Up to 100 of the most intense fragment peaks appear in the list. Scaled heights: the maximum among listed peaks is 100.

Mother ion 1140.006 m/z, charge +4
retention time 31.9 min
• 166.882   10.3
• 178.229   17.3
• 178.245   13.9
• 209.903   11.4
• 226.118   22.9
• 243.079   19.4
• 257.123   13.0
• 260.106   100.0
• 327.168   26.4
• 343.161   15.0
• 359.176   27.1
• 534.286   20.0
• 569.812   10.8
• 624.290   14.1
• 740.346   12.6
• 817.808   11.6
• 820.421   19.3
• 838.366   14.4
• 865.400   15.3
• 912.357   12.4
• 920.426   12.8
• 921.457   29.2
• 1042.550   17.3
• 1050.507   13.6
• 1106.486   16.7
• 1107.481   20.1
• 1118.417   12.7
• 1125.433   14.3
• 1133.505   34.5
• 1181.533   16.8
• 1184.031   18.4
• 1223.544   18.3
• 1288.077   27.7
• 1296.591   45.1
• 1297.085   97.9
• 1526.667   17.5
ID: MQVDQEEPHTEEQQQQPQTPAENKAESEEMETSQAGSKDK
Confidence in the match: strong
Elemental formula: C183H290N54O78S2
Explained intensity: 69%
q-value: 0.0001
Protein match: Heat shock 70 kDa protein 4 (Hspa4, Q61316)
Location: 522-561
Neutral mass: 4555.995 Da
Marked peaks:
- QP internal, 226.118
- b2-17, 243.079
- QQ internal, 257.123
- b2, 260.106
- PQT internal, 327.168
- QVD internal, 343.161
- b3, 359.176
- y5, 534.286
- y8, 820.421
- y9, 921.457
- y10, 1050.507
- y21^2+, 1133.505
- y11, 1181.533
- y22^2+, 1184.031
- y24-17^2+, 1288.077
- y24^2+, 1296.591
- y24^2+ isotope, 1297.085
- y14, 1526.667

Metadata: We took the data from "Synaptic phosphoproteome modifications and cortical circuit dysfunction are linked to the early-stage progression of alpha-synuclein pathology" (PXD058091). Organism: Mus musculus. Conditions of this sample: strain: C57; material: sensorimotor cortex homogenate; treatment: alpha-synuclein preformed fibrils; time: 3 months post-injection; extract: phosphopeptide enrichment (PolyMAC). Proteins were digested with trypsin. The measurements used Orbitrap Fusion Lumos as the mass spectrometer and HCD for fragmentation.